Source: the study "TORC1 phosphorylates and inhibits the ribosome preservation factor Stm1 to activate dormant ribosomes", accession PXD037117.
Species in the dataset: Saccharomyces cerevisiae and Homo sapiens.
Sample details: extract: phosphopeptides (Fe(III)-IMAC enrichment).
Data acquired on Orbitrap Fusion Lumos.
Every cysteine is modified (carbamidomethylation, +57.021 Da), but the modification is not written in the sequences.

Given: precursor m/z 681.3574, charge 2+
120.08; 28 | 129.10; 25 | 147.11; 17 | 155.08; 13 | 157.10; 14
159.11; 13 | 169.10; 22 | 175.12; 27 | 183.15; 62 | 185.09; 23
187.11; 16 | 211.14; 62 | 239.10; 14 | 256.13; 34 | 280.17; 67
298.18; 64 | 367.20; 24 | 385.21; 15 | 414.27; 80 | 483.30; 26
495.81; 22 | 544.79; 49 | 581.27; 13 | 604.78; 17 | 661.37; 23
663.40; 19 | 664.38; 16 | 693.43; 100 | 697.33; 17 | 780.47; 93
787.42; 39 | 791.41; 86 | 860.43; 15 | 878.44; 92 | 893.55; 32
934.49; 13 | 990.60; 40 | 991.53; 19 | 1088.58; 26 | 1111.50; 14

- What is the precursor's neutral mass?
  1360.700 Da, calculated as (m/z − 1.00728) × 2.

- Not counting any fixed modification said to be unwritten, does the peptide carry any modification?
  Yes, the peptide bears phosphorylation on S9.

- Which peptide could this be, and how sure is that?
  VSSPLSPLS[Phospho]PGIK
Match confidence: 0.99

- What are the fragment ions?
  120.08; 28 ? | 129.10; 25 y1-H2O | 147.11; 17 y1 | 155.08; 13 PG internal | 157.10; 14 SP-CO internal
159.11; 13 a2 | 169.10; 22 b2-H2O | 175.12; 27 ? | 183.15; 62 PL-CO internal | 185.09; 23 SP internal
187.11; 16 b2 | 211.14; 62 PL internal | 239.10; 14 ? | 256.13; 34 b3-H2O | 280.17; 67 SPL-H2O internal
298.18; 64 SPL internal | 367.20; 24 ? | 385.21; 15 SSPL internal | 414.27; 80 y4 | 483.30; 26 y5-H3PO4
495.81; 22 y10-H3PO4^2 | 544.79; 49 y10^2 | 581.27; 13 y5 | 604.78; 17 ? | 661.37; 23 ?
663.40; 19 ? | 664.38; 16 ? | 693.43; 100 y7-H3PO4 | 697.33; 17 ? | 780.47; 93 y8-H3PO4
787.42; 39 ? | 791.41; 86 y7 | 860.43; 15 y8-H2O | 878.44; 92 y8 | 893.55; 32 y9-H3PO4
934.49; 13 ? | 990.60; 40 y10-H3PO4 | 991.53; 19 y9 | 1088.58; 26 y10 | 1111.50; 14 ?